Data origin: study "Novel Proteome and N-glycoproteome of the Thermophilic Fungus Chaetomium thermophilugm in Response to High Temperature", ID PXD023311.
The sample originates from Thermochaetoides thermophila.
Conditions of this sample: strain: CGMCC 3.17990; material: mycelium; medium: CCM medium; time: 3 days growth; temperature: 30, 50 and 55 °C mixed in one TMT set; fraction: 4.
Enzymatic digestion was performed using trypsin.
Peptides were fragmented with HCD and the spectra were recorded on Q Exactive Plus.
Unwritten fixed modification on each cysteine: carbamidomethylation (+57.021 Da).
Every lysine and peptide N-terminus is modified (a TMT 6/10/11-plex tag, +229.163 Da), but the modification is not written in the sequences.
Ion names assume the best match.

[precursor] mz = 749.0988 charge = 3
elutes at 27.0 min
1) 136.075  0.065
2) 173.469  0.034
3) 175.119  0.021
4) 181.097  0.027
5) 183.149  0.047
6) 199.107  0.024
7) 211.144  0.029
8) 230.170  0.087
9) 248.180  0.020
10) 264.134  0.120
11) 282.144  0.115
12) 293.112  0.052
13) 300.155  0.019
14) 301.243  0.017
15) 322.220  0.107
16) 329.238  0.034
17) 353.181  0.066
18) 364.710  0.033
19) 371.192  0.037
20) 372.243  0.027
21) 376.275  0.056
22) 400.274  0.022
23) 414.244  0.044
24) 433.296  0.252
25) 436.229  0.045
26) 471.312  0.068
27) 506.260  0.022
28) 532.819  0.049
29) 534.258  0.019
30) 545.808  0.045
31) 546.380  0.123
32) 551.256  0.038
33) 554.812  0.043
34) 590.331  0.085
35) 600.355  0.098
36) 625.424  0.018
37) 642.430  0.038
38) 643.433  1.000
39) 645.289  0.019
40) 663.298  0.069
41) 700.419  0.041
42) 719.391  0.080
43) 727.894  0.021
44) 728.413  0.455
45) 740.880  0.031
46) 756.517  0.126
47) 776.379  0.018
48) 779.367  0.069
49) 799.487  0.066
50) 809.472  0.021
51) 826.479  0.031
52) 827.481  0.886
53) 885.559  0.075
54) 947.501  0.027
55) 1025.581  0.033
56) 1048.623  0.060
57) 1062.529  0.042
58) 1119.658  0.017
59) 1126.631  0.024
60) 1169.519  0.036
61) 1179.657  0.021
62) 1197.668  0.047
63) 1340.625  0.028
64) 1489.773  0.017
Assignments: {"136.075": "imm(Y)", "181.097": "internal PT-H2O", "183.149": "internal LP-CO", "199.107": "internal PT", "211.144": "internal LP", "230.170": "tag ion", "282.144": "internal AVE-H2O", "293.112": "internal YE", "300.155": "internal AVE", "322.220": "y4++", "371.192": "internal PTTA", "372.243": "b2", "376.275": "y1", "433.296": "y2", "471.312": "b3", "534.258": "internal PTTAY", "546.380": "y3", "600.355": "b4", "625.424": "y4-H2O", "643.433": "y4", "663.298": "internal PTTAYE", "700.419": "a5", "728.413": "b5", "756.517": "y5", "799.487": "a6", "809.472": "b6-H2O", "827.481": "b6", "885.559": "y6", "1025.581": "b8", "1048.623": "y7", "1119.658": "y8", "1126.631": "b9", "1179.657": "b10-H2O", "1197.668": "b10", "1489.773": "b12"}
Candidate peptides:
1) AAVEQVPTTAYELPLGK, 0.99
PTMs: only the fixed ones | Monoisotopic mass: 2244.2771 Da | Matched intensity: 78% | Backbone bonds with an ion: 14 of 16 | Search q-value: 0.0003 | Species: Chaetomium thermophilum | Precursor neutral mass: 2244.275 Da | Residues whose order the peaks leave open: A1-A2, P7-T8